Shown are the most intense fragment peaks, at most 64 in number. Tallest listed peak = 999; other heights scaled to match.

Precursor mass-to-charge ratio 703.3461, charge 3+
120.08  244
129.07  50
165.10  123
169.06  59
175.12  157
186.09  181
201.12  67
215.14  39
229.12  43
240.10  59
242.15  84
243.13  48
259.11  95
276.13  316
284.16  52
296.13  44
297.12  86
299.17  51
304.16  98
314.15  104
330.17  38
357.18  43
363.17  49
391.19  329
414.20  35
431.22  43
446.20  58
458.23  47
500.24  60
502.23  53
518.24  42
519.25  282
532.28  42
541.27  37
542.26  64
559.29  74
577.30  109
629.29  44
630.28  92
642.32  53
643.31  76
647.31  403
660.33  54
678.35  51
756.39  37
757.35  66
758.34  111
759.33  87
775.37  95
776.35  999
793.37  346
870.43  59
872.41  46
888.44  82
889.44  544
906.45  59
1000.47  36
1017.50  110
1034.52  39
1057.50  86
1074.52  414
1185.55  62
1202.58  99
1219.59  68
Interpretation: FQSTLTDIQGQIEQQSER (0.99)
Elemental formula: C88H142N26O34
Calculated monoisotopic mass: 2107.0182 Da
Bonds covered: 15 of 17
Taxon: Homo sapiens
Order taken from the database: F1-Q2, T4-L5
Explained peaks:
- 120.08: imm F
- 175.12: y1
- 186.09: internal QG
- 201.12: internal DI-CO
- 215.14: internal TL
- 229.12: internal DI
- 242.15: internal IQ
- 243.13: internal IE
- 259.11: b2-NH3
- 276.13: b2
- 299.17: internal IQG
- 304.16: y2
- 314.15: internal QGQ
- 330.17: internal LTD
- 357.18: internal DIQ
- 363.17: b3
- 391.19: y3
- 414.20: internal DIQG
- 446.20: b4-H2O
- 458.23: internal TDIQ
- 502.23: y4-NH3
- 519.25: y4
- 559.29: b5-H2O
- 577.30: b5
- 629.29: y5-H2O
- 630.28: y5-NH3
- 647.31: y5
- 660.33: b6-H2O
- 678.35: b6
- 758.34: y6-H2O
- 759.33: y6-NH3
- 775.37: b7-H2O
- 776.35: y6
- 793.37: b7
- 872.41: y7-NH3
- 888.44: b8-H2O
- 889.44: y7
- 906.45: b8
- 1000.47: y8-NH3
- 1017.50: y8
- 1034.52: b9
- 1057.50: y9-NH3
- 1074.52: y9
- 1185.55: y10-NH3
- 1202.58: y10
- 1219.59: b11

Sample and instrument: Organism: Homo sapiens. Tandem mass spectra were obtained by HCD.